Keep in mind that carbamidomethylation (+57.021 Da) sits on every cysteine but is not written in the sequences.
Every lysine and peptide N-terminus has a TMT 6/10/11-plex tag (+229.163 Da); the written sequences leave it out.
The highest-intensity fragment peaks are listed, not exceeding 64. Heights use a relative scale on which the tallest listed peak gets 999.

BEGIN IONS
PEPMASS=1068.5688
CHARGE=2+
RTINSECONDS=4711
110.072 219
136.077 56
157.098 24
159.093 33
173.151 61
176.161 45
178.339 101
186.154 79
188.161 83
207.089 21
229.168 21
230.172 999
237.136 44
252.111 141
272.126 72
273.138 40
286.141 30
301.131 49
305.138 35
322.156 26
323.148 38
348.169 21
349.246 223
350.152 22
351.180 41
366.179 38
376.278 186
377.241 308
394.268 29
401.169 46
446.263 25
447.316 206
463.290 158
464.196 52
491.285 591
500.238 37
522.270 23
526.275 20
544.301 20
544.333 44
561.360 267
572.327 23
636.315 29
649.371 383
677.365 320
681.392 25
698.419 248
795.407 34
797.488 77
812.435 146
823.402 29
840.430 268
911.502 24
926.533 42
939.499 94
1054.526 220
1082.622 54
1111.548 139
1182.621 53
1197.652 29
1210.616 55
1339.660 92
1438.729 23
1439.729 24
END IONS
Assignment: FNWYVDGVEVHNAK
Certainty: 0.99
Runners-up: n/a
Mods: only the fixed ones
Elemental formula: C94[13C]8H148N22[15N]2O26
Mass error: +1.2 ppm
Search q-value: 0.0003
Measured neutral mass: 2135.123 Da
Stretches of unproven order: none
Ion assignments: 230.172 whole tag; 491.285 b2; 649.371 a3; 677.365 b3; 377.241 b1; 840.430 b4; 561.360 y3; 698.419 y4; 349.246 a1; 1054.526 b6; 110.072 H immonium; 447.316 y2; 376.278 y1; 463.290 a2; 812.435 a4; 252.111 HN internal; 1111.548 b7; 939.499 b5; 1339.660 b9; 797.488 y5; 272.126 VDG internal; 136.077 Y immonium; 1210.616 b8; 1082.622 y8; 1182.621 a8; 464.196 NWY internal; 301.131 NW internal; 401.169 DGVE internal; 237.136 VH internal; 544.333 y3-NH3; 926.533 y6; 351.180 VHN internal; 273.138 NW-CO internal; 323.148 HNA internal; 366.179 EVH internal; 159.093 W immonium; 286.141 GVE internal; 1197.652 y9; 823.402 b4-NH3; 322.156 WY-CO internal; 681.392 y4-NH3; 911.502 a5; 1439.729 b10 isotope; 157.098 GV internal; 1438.729 b10; 350.152 WY internal; 348.169 EVH-H2O internal

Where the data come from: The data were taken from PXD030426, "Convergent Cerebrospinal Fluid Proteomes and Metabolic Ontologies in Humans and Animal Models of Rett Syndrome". Species listed for the study: Homo sapiens and Rattus norvegicus. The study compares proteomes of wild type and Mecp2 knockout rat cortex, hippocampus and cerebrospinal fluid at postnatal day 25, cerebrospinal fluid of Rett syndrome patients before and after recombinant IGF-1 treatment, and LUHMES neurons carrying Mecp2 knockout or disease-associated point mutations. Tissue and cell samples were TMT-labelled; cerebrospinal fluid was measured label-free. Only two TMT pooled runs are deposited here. The protease used was trypsin. Mass spectrometer Orbitrap Fusion Lumos, fragmentation HCD.